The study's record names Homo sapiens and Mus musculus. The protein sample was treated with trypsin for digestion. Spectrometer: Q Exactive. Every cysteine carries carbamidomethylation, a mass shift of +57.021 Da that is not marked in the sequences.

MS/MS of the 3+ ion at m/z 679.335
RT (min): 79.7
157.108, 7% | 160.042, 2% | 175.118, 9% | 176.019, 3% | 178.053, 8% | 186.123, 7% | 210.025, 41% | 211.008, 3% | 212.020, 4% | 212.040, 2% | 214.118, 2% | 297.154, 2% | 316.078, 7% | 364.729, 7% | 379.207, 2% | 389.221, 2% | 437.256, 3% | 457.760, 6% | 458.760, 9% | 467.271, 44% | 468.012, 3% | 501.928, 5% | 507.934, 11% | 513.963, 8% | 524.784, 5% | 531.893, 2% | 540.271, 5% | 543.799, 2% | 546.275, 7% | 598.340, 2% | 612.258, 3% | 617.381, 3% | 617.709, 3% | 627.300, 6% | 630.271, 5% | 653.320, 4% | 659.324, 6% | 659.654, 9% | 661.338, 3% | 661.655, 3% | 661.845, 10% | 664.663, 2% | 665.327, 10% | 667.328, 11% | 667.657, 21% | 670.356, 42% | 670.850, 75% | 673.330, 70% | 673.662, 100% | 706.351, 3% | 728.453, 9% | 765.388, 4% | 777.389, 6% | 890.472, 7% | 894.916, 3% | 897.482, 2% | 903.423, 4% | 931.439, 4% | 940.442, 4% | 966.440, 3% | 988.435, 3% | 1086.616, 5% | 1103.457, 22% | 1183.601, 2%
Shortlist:
  NVADDTRSEDLRREFGR (90%)
Modifications: none
Chemical formula: C82H134N30O31
Calculated mass: 2034.9831 Da
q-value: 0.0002
Neutral mass: 2034.983 Da
Peak assignments:
  175.118 y1
  379.207 y3
  467.271 y7^2
  524.784 y8^2
  214.118 b2
  988.435 b9
  1103.457 b10
  931.439 b16^2
  157.108 y1-H2O
  458.760 y7-NH3^2
  903.423 y15-NH3^2
  186.123 a2
  673.330 precursor-H2O^3
  673.662 precursor-NH3^3